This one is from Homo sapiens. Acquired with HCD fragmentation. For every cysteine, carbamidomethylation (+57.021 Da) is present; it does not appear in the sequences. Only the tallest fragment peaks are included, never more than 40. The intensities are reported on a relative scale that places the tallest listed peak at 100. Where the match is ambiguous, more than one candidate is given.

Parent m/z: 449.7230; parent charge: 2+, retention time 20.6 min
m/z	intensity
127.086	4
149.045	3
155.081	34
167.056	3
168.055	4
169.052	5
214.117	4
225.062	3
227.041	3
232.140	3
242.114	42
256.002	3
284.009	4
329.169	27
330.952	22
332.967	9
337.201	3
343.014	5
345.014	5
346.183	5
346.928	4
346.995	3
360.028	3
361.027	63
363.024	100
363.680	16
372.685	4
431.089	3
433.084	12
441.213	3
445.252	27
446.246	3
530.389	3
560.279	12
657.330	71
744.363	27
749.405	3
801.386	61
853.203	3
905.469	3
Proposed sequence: PGSPDVNGR (99%)
Mods: none
Formula: C36H59N13O14
Explained intensity: 55%
Measured neutral mass: 897.431 Da
Peak annotations: a2 at 127.09, b2 at 155.08, a3 at 214.12, y2 at 232.14, b3 at 242.11, y6++ at 329.17, y3 at 346.18, y7-H2O++ at 363.68, y7++ at 372.69, precursor-NH3++ at 441.21, y4 at 445.25, y5 at 560.28, y6 at 657.33, y7 at 744.36, y8 at 801.39